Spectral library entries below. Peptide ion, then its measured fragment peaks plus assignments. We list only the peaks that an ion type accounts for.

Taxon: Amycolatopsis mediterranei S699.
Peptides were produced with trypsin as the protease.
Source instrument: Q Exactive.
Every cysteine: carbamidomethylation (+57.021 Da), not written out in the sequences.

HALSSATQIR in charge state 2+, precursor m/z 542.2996
86.0970, 0.09 [imm. L/I]
101.0710, 0.02 [imm. Q]
110.0714, 0.88 [imm. H]
157.1326, 0.02 [internal AL-CO]
175.1188, 0.15 [y1]
181.1082, 0.41 [a2]
185.1284, 0.02 [internal AL]
209.1031, 1.00 [b2]
304.1772, 0.24 [b3-H2O]
322.1866, 0.10 [b3]
409.2174, 0.02 [b4]
517.3074, 0.03 [y4]
533.2878, 0.14 [precursor-H2O++]
588.3478, 0.03 [y5]
675.3759, 0.10 [y6]
762.4095, 0.42 [y7]
857.4763, 0.02 [y8-H2O]
875.4923, 0.91 [y8]
928.5112, 0.02 [y9-H2O]
946.5310, 0.55 [y9]
Confidence in the match: 99%

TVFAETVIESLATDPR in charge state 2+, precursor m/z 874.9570
173.1276, 0.16 [a2]
201.1214, 0.13 [b2]
219.1113, 0.04 [internal FA]
272.1706, 1.00 [y2]
348.1909, 0.05 [b3]
559.2789, 0.04 [y5]
730.3759, 0.05 [b7-H2O]
759.4030, 0.04 [y7]
888.4370, 0.13 [y8]
1001.5292, 0.22 [y9]
1201.6422, 0.04 [y11]
Confidence in the match: 99%

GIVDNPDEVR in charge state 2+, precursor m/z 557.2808
84.0452, 0.11 [imm. E-H2O]
86.0967, 0.63 [imm. L/I]
87.0561, 0.06 [imm. N]
102.0552, 0.14 [imm. E]
143.1175, 1.00 [a2]
171.1122, 0.51 [b2]
175.1182, 0.26 [y1]
274.1858, 0.16 [y2]
329.1454, 0.13 [internal VDN]
403.2304, 0.11 [y3]
615.3079, 0.42 [y5]
729.3510, 0.26 [y6]
844.3751, 0.22 [y7]
943.4445, 0.09 [y8]
Confidence in the match: 99%